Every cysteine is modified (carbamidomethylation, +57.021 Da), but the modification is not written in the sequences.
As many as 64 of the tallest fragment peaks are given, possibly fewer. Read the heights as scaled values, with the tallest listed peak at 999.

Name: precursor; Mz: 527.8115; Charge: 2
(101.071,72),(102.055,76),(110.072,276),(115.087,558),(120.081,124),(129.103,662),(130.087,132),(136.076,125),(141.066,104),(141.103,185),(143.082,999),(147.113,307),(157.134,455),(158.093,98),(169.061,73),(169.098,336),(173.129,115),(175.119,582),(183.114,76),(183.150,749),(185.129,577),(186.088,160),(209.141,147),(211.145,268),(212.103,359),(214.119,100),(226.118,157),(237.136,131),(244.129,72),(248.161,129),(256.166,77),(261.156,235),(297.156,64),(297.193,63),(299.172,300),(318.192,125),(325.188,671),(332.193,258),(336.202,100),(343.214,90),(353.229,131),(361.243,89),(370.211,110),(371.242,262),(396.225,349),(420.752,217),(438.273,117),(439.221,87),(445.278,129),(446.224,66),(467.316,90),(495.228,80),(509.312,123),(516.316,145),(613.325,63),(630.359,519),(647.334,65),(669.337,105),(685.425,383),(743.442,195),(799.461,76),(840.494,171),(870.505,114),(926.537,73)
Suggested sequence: AAAPINALANK at M+1
Assignment confidence: good
PTMs: none
Monoisotopic mass: 1052.5978 Da
Matched intensity: 44%
Bonds covered: 9 of 10
Observed mass: 1053.608 Da (M+1 peak)
Order not fixed by the main ion series: none
Identified fragments:
ion	m/z
a2	115.087
y1-H2O	129.103
y1-NH3	130.087
b2	143.082
y1	147.113
b3	214.119
y2-NH3	244.129
y2	261.156
int INA	299.172
int PIN	325.188
y3	332.193
int APIN	396.225
y8(2+)	420.752
y4	445.278
int PINAL	509.312
y5	516.316
y6	630.359
y7	743.442
y8	840.494
Apparently also in the isolation window: LAANPNIITK (2+, m/z 527.82): b2 185.129, y2 248.161, b3 256.166, y3 361.243, b4 370.211, y6 685.425, y8 870.505

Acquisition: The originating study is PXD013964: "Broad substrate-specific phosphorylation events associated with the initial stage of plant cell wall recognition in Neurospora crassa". Organism: Neurospora crassa. Recorded for this sample: strain: FGSC 2489; genotype: wild type; medium: Vogel's salts, pre-grown on 2% sucrose; treatment: D-galacturonic acid + L-rhamnose; dose: 1 mM each; time: 2 minute. The proteins had been digested by trypsin. These spectra were measured on Q Exactive.